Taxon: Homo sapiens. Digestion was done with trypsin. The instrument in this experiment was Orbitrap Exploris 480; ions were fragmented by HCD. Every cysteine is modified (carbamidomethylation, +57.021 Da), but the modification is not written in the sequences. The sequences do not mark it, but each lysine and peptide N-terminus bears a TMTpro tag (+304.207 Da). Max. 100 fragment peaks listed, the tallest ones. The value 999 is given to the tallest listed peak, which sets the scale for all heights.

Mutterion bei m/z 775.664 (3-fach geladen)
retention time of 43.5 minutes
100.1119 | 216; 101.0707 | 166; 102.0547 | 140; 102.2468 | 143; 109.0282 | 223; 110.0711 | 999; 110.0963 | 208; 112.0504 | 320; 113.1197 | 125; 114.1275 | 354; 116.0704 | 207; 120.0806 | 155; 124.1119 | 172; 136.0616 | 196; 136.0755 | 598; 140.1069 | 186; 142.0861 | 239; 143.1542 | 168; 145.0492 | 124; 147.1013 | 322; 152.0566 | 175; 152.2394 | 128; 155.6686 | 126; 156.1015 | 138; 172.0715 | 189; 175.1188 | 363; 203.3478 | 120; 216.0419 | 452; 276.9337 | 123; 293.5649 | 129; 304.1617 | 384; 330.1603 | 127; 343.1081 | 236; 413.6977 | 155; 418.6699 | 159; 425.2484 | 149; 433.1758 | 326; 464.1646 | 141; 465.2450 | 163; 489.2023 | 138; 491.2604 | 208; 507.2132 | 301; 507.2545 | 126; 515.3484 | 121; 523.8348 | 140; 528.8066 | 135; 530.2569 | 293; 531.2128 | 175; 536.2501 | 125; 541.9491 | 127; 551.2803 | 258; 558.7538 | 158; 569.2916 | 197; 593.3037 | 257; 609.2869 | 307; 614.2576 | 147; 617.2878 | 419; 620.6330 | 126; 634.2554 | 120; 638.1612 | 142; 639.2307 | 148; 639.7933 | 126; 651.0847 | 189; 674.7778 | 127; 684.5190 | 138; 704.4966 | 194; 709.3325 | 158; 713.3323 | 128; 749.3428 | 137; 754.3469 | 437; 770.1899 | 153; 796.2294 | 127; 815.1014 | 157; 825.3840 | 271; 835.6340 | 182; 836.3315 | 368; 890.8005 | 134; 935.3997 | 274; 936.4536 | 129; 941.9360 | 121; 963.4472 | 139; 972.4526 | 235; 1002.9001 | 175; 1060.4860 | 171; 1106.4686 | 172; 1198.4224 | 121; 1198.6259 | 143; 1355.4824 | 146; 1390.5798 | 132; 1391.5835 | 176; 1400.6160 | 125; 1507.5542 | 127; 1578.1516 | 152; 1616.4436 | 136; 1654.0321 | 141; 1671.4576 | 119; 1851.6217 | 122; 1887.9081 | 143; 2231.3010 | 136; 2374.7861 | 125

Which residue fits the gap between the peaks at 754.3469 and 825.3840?
A residue mass of 71.0371, that of alanine (A), matches the observed gap of 71.0371.

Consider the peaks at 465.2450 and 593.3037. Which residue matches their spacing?
The interval measures 128.0587 and matches glutamine (Q), residue mass 128.0586.

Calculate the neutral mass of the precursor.
2323.970 Da, found by subtracting 1.00728 from the m/z and multiplying the difference by 3.

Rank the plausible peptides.
CQY[Phospho]VGNCSFAHSPEER
Chance of being right: 99%

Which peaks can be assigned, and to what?
101.0707 = immonium Q; 102.0547 = immonium E; 110.0711 = immonium H; 120.0806 = immonium F; 136.0755 = immonium Y; 175.1188 = y1; 216.0419 = immonium Y(ph); 304.1617 = y2; 465.2450 = b1; 530.2569 = y4; 593.3037 = b2; 617.2878 = y5; 754.3469 = y6; 825.3840 = y7; 836.3315 = b3; 935.3997 = b4; 972.4526 = y8; 1002.9001 = b14-NH3++; 1106.4686 = b6; 1390.5798 = y12; 1391.5835 = y12 iso1

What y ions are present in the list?
y1, y2, y4, y5, y6, y7, y8 and y12.

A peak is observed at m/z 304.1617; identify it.
The peak at m/z 304.1617 is the ion y2, which here means the last 2 residues (ER), charge 1+.